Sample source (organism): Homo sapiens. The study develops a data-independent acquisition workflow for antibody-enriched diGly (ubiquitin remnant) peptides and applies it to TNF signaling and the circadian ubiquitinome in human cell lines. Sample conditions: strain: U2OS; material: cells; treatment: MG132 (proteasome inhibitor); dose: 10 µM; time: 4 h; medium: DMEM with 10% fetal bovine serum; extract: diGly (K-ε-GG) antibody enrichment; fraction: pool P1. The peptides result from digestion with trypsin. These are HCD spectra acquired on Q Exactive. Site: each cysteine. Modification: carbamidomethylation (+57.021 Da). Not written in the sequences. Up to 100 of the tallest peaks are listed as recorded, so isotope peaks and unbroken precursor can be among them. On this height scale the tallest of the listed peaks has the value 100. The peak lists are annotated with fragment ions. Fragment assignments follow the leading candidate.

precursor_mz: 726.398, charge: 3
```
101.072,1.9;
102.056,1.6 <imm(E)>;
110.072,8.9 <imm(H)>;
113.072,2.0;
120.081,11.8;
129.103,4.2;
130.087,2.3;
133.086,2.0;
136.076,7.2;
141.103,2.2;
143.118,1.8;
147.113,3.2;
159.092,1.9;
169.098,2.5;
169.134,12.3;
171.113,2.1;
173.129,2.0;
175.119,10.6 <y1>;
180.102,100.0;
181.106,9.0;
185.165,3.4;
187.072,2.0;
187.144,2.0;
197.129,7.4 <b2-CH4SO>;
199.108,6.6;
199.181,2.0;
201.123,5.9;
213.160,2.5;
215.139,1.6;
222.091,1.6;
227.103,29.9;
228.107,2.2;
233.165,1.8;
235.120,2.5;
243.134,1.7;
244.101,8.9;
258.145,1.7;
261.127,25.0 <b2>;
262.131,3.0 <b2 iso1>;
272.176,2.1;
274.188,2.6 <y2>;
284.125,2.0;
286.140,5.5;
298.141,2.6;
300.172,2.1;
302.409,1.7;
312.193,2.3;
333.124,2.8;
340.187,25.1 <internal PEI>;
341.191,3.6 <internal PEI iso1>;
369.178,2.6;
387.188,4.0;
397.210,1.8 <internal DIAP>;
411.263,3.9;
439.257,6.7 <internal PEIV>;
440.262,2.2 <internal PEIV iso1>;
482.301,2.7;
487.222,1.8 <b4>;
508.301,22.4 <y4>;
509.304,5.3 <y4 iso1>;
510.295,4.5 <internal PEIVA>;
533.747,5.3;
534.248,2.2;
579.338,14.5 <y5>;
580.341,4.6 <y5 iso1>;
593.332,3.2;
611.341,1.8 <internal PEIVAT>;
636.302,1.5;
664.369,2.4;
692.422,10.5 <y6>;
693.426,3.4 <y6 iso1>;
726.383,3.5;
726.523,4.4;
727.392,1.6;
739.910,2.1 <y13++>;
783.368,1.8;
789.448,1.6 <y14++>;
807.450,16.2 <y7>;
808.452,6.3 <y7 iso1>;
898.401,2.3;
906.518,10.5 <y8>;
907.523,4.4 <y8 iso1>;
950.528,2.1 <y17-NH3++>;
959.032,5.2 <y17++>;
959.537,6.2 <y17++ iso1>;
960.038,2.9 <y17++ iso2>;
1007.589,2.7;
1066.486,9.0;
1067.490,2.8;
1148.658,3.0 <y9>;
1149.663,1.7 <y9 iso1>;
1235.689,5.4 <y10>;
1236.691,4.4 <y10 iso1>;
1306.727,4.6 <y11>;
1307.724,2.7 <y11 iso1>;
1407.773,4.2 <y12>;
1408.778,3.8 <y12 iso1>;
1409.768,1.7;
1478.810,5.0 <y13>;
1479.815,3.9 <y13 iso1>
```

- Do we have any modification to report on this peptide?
  Yes, it has oxidation on M2 and a diglycine remnant of ubiquitin on K11.

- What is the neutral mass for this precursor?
  It comes to 2176.172 Da, via (m/z − 1.00728) × 3.

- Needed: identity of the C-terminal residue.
  R (arginine).

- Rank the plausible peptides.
  #1 LM(+15.99)PEIVATASK(+114.04)VDIAPHVR	confident, 99%

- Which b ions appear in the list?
  b2 and b4.

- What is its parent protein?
  Stalled ribosome sensor GCN1 (GCN1, Q92616), residues 1735 to 1753.

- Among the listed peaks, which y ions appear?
  y1, y2, y4, y5, y6, y7, y8, y9, y10, y11, y12, y13, y14 and y17.

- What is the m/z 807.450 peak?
  For m/z 807.450, the assignment is y7: the last 7 residues (DIAPHVR), charge 1+.